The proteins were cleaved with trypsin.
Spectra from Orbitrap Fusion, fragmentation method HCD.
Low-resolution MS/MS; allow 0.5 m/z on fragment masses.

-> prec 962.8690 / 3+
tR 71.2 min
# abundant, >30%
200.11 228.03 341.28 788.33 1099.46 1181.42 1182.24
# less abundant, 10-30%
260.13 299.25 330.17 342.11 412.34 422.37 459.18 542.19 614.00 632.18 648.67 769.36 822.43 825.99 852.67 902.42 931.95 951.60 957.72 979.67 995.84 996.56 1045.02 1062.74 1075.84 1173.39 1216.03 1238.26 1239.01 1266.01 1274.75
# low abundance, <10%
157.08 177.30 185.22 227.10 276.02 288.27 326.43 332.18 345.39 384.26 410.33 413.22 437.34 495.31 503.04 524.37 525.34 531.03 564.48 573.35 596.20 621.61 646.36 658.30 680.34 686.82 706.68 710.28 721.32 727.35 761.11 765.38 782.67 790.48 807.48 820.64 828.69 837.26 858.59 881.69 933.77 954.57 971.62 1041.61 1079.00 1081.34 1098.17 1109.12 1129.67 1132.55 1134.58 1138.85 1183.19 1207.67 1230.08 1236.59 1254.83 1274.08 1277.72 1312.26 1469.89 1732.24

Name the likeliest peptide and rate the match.
NIIANPNC[+57.0215]STAQLVVALKPLHEAATIK 99%

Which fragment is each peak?
mz,ion
260.13,y2 +IK
632.18,y6
769.36,y7 +H
979.67,y9 +PL
646.36,y12²⁺ +ALK
995.84,y19²⁺
1075.84,y20²⁺ +C[+57.0215]
1132.55,y21²⁺ +N
1181.42,y22²⁺ +P
1238.26,y23²⁺ +N
825.99,y23³⁺
228.03,b2 +NI
341.28,b3 +I
412.34,b4 +A
954.57,b18²⁺
1274.75,y12-NH3
686.82,y13-H2O²⁺
200.11,a2
413.22,b4 iso1

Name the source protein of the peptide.
Aspartate-semialdehyde dehydrogenase (asd, A0AAX3W9M7), residues 123 to 149; it is shared, with other genes numbering 1.